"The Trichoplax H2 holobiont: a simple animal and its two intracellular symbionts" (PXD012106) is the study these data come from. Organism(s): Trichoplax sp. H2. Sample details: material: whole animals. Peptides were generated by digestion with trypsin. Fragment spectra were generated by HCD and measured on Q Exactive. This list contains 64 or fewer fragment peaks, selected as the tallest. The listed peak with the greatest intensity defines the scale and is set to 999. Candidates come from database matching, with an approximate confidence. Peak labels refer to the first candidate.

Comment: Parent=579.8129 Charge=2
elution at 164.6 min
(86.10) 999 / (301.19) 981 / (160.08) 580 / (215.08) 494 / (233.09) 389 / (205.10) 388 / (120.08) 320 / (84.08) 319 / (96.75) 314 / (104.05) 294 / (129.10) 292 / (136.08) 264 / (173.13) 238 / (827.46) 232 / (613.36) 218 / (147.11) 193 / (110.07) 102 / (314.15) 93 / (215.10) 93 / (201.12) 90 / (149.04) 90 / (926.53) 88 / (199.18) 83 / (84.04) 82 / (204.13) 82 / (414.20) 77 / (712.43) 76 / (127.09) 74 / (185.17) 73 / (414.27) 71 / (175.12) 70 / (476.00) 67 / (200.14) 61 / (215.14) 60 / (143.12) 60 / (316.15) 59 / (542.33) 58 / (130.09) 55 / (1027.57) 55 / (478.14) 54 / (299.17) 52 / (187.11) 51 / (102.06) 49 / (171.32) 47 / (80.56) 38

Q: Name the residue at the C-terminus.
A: K, that is, lysine.

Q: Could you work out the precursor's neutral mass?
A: 1157.611 Da, found by subtracting 1.00728 from the m/z and multiplying the difference by 2.

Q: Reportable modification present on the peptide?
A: None.

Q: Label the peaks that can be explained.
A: Q-17 immonium (84.04), K-17 immonium (84.08), L/I immonium (86.10), M immonium (104.05), y1-18 (129.10), y1-17 (130.09), y1 (147.11), TV-28 internal (173.13), y2-17 (187.11), TV internal (201.12), y2 (204.13), a2 (205.10), b2-18 (215.08), VD internal (215.10), b2 (233.09), VAQ internal (299.17), y3 (301.19), b3-18 (314.15), TVD internal (316.15), DVAQ internal (414.20), y4 (414.27), y5 (542.33), y6 (613.36), y7 (712.43), y8 (827.46), y9 (926.53), y10 (1027.57)

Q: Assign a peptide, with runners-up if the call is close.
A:
  MTVDVAQLPGK (0.99)

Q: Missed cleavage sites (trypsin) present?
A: Missed sites: 0.

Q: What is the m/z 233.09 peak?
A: m/z: 233.09 | Ion: b2 | Description: the first 2 residues (MT), charge 1+

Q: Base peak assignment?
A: m/z 86.10: L/I immonium, the immonium ion of leucine or isoleucine.